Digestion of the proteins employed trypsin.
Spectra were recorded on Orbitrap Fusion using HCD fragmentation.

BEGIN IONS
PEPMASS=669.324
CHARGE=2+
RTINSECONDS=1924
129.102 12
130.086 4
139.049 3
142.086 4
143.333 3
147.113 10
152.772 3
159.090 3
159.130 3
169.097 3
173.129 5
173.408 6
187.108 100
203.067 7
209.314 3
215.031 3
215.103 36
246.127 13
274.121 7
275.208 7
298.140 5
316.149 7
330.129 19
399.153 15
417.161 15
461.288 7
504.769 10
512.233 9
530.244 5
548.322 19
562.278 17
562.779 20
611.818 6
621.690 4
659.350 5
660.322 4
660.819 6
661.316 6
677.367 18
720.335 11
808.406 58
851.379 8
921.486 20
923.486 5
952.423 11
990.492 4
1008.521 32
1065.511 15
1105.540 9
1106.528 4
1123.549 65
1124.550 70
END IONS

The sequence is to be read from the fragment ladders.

Given a precursor m/z of 669.324 and a charge of 2+, the neutral mass equals 1336.633 Da.

In the y series, reading runs from the C-terminus and begins at water plus a proton (19.018):
y1 147.113: +128.095 = K
y2 275.208: +128.095 = K
y3 461.288: +186.080 = W
y4 548.322: +87.034 = S
y5 677.367: +129.045 = E
y6 808.406: +131.039 = M
y7 921.486: +113.080 = L/I
y8 1008.521: +87.035 = S
y9 1123.549: +115.028 = D
What remains between the final y ion and the whole peptide (MH+)? 214.09 = a gap (could be D + V, in either order)

Reading the b ions from the N-terminus, with a proton (1.007) as the start:
b2 215.103: +214.096 = a gap (could be D + V, in either order)
b3 330.129: +115.026 = D
b4 417.161: +87.032 = S
b5 530.244: +113.083 = L/I

Putting the steps together: [214.096 Da]DSLMESWKK. This is not a full sequence. L is written for L/I.

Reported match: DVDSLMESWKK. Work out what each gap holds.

214.096: DV, 214.095 by calculation
Total: 1336.633 Da calculated, 1336.633 Da from the precursor.

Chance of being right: 0.99
Peaks accounted for: y1-H2O 129.102, y1-NH3 130.086, y1 147.113, imm. W 159.090, a2 187.108, internal-DS 203.067, b2 215.103, y2 275.208, internal-DSL-H2O 298.140, internal-DSL 316.149, b3 330.129, b4-H2O 399.153, b4 417.161, y3 461.288, y8++ 504.769, b5-H2O 512.233, b5 530.244, y4 548.322, y9++ 562.278, y9++ isotope 562.779, y10++ 611.818, y5-H2O 659.350, precursor-H2O++ 660.322, precursor-NH3++ 660.819, precursor-NH3++ isotope 661.316, y5 677.367, y6 808.406, y7 921.486, y8 1008.521, y9-H2O 1105.540, y9-NH3 1106.528, y9 1123.549, y9 isotope 1124.550
Probably mixed in: C(cam)ILTMPETMSR (2+, m/z 669.81): b2 274.121, y6 720.335, y7 851.379, y8 952.423, y9 1065.511